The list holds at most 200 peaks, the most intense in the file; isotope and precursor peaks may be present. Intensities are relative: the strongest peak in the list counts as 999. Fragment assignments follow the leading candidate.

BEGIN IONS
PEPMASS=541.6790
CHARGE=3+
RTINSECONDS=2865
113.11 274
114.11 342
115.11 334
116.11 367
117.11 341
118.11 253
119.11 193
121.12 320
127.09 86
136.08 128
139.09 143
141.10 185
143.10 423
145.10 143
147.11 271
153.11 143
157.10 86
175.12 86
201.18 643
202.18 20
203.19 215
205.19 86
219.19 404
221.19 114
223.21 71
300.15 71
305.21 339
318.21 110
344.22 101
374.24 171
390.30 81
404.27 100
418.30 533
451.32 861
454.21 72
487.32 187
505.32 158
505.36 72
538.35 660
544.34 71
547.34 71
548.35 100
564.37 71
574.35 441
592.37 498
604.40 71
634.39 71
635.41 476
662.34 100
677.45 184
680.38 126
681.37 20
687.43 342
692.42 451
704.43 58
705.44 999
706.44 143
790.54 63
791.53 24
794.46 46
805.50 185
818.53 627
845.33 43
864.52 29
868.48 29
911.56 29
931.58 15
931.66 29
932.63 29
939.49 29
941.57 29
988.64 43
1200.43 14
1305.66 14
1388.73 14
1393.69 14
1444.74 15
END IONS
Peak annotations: 451.32: y1 +K(itraq8) | 538.35: y2 +S | 635.41: y3 +P | 318.21: y3 2+ | 692.42: y4 +G | 805.50: y5 +I | 418.30: b1 +(itraq8)-L | 505.32: b2 +S | 592.37: b3 +S | 705.44: b4 +L | 818.53: b5 +I | 988.64: b7 +IG | 487.32: b2-H2O | 574.35: b3-H2O | 687.43: b4-H2O | 390.30: a1 | 564.37: a3 | 677.45: a4 | 305.21: whole tag | 113.11: tag reporter | 114.11: tag reporter | 115.11: tag reporter | 116.11: tag reporter | 117.11: tag reporter | 118.11: tag reporter | 119.11: tag reporter | 121.12: tag reporter | 706.44: b4 M+1
Putative IDs:
#1 (itraq8)-LSSLIIGPSK(itraq8) (prob. 99%)
Mods: an iTRAQ 8-plex tag on the N-terminus and an iTRAQ 8-plex tag on K10
Elemental formula: C60[13C]14H131N17[15N]2O20
Monoisotopic mass: 1622.0228 Da
Mass error: -4.7 ppm
Bonds covered: 9 of 9
Protein: La-related protein 4B (LARP4B, Q92615)
Observed mass: 1622.015 Da
Order not fixed by the main ion series: none

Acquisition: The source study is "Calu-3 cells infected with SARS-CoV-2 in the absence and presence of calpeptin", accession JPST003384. The analysed material came from Homo sapiens. Experimental condition: strain: Calu-3; material: cells. The protein sample was treated with trypsin for digestion. Analysis was carried out on TripleTOF 5600.